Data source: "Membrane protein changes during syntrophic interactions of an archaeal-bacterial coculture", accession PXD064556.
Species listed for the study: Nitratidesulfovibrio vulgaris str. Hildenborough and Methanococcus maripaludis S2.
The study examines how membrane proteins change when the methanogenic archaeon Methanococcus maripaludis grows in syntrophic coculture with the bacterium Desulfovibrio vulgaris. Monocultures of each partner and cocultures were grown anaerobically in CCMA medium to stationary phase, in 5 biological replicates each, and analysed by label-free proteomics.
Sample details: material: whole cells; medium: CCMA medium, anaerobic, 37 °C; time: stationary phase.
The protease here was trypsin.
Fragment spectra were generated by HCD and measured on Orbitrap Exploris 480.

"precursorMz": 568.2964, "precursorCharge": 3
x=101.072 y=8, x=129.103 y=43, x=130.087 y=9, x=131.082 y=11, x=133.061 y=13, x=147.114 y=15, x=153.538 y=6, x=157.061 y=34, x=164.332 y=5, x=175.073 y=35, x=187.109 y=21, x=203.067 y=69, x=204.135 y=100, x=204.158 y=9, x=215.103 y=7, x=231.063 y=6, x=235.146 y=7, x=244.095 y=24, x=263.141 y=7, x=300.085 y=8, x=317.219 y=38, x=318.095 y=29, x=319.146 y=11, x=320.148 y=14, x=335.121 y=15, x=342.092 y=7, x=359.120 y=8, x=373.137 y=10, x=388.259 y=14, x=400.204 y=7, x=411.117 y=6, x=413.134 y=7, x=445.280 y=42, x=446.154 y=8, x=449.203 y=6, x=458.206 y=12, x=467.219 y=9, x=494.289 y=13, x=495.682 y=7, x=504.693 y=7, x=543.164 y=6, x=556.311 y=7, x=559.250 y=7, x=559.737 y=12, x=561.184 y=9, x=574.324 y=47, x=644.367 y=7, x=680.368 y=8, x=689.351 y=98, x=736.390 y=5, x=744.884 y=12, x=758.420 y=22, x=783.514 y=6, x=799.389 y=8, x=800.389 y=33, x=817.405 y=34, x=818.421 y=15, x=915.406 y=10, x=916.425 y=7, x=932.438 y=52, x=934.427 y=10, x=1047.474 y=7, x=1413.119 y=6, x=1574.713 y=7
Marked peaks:
  147.114 y1+ +K
  644.367 y6+
  758.420 y7+ +N
  494.289 y9++ +TK
  680.368 y12++ +KED
  744.884 y13++ +E
  215.103 b2+ +DV
  129.103 y1-H2O+
  130.087 y1-NH3+
  187.109 a2+
Call: DVEKEDTKNGNVNLK 0.90
Monoisotopic mass: 1701.8533 Da
Precursor error: +8.2 ppm
Explained intensity: 14%
From protein: TonB-dependent receptor protein:Formate dehydrogenase, subunit FdhD (MMP1233, Q6LXW3)
Neutral mass: 1701.867 Da
Likely co-fragmented peptide: SDDQDEGAIGK, 2+, precursor 567.75. Ions: b2+ 203.067, y2+ 204.135, y3+ 317.219, b3+ 318.095, y4+ 388.259, y5+ 445.280, b4+ 446.154, b5+ 561.184, y6+ 574.324, y7+ 689.351, y8+ 817.405, y9+ 932.438